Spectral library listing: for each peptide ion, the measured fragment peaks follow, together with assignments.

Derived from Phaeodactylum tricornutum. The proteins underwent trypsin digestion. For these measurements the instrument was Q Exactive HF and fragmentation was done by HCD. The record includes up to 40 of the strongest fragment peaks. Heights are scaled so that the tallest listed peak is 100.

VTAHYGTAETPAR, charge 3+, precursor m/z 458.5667
1. 129.103; I=100.0
2. 110.072; I=90.2 [Imm-H]
3. 343.209; I=77.3 [y3]
4. 175.120; I=65.2 [y1]
5. 187.144; I=45.8
6. 444.257; I=37.7 [y4]
7. 136.076; I=37.1 [Imm-Y]
8. 209.103; I=33.3 [int(AH)]
9. 965.462; I=32.0 [y9]
10. 310.151; I=31.8 [int(TAH)]
11. 102.056; I=30.1 [Imm-E]
12. 802.403; I=28.8 [y8]
13. 173.128; I=28.5 [a2]
14. 157.134; I=28.2
15. 147.113; I=26.5
16. 128.107; I=26.3
17. 226.119; I=15.9
18. 127.087; I=15.7
19. 248.161; I=15.4
20. 172.109; I=15.2 [y3(2+)]
21. 209.945; I=14.7
22. 326.184; I=13.2 [y3-NH3]
23. 217.083; I=12.3
24. 302.191; I=12.2
25. 141.102; I=11.8
26. 195.089; I=11.6
27. 130.087; I=11.5
28. 186.125; I=10.6
29. 575.266; I=10.5
30. 966.478; I=10.3
31. 296.133; I=10.2
32. 246.156; I=10.0 [y2]
33. 120.081; I=9.9
34. 373.218; I=9.9
35. 101.072; I=9.7
36. 341.219; I=9.6
37. 947.466; I=9.3 [y9-H2O]
38. 398.238; I=9.3
39. 573.296; I=9.1 [y5]
40. 381.223; I=9.0
Assignment confidence: 0.99

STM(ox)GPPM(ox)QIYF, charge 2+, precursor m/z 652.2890
1. 136.076; I=100.0 [Imm-Y]
2. 120.081; I=45.8 [Imm-F]
3. 129.102; I=24.5
4. 175.120; I=19.1
5. 110.072; I=15.6
6. 329.150; I=14.7 [y2]
7. 277.119; I=13.8
8. 147.113; I=12.3
9. 166.087; I=11.6 [y1]
10. 386.240; I=11.3
11. 201.124; I=9.8
12. 200.139; I=9.5
13. 204.135; I=8.1
14. 351.203; I=7.6
15. 101.072; I=7.5 [Imm-Q]
16. 130.087; I=7.3
17. 470.207; I=7.1 [int(PPM(ox)Q)]
18. 375.237; I=7.0
19. 233.128; I=6.1
20. 399.171; I=5.9 [int(M(ox)GPP)]
21. 302.198; I=5.8
22. 228.135; I=3.7
23. 173.129; I=3.5
24. 215.082; I=3.3
25. 798.348; I=3.2 [b8-CH4SO]
26. 527.231; I=3.2
27. 358.210; I=3.1
28. 245.124; I=3.0
29. 158.093; I=3.0
30. 376.162; I=3.0
31. 218.150; I=2.9
32. 393.141; I=2.9 [b4]
33. 587.239; I=2.8 [b6]
34. 235.107; I=2.8
35. 490.200; I=2.8 [b5]
36. 217.082; I=2.7
37. 416.195; I=2.6
38. 116.071; I=2.6
39. 583.291; I=2.5 [int(PPM(ox)QI)]
40. 487.291; I=2.5
Assignment confidence: 0.99

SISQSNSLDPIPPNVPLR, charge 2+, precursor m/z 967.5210
1. 792.472; I=100.0 [y7]
2. 1002.608; I=82.3 [y9]
3. 173.128; I=21.3 [a2]
4. 385.255; I=17.5 [y3]
5. 1117.637; I=16.5 [y10]
6. 216.099; I=14.3 [int(SQ)]
7. 201.123; I=14.2 [b2]
8. 850.441; I=9.6
9. 408.222; I=9.5 [int(PPNV)]
10. 695.431; I=9.0 [y6]
11. 775.444; I=8.1 [y7-NH3]
12. 175.119; I=6.8 [y1]
13. 1317.731; I=6.1 [y12]
14. 1230.704; I=5.5 [y11]
15. 1519.794; I=5.1
16. 1034.568; I=4.9
17. 302.183; I=4.5
18. 198.088; I=4.3 [int(SQ-H2O)]
19. 484.326; I=4.1 [y4]
20. 183.149; I=2.9
21. 129.102; I=2.8
22. 582.252; I=2.7
23. 101.071; I=2.7 [Imm-Q]
24. 792.304; I=2.6
25. 289.114; I=2.6 [int(SNS)]
26. 202.082; I=2.5 [int(SN)]
27. 1318.759; I=2.5
28. 270.145; I=2.5 [b3-H2O]
29. 1431.810; I=2.4 [y13]
30. 380.230; I=2.4
31. 1518.831; I=2.4 [y14]
32. 600.261; I=2.2 [b6-NH3]
33. 417.173; I=2.2 [int(SQSN)]
34. 704.307; I=2.2
35. 776.437; I=2.2
36. 503.245; I=2.2 [b5]
37. 285.118; I=2.2 [int(SQS-H2O)]
38. 303.128; I=2.2 [int(SQS)]
39. 500.195; I=2.2
40. 199.071; I=2.1
Assignment confidence: 0.99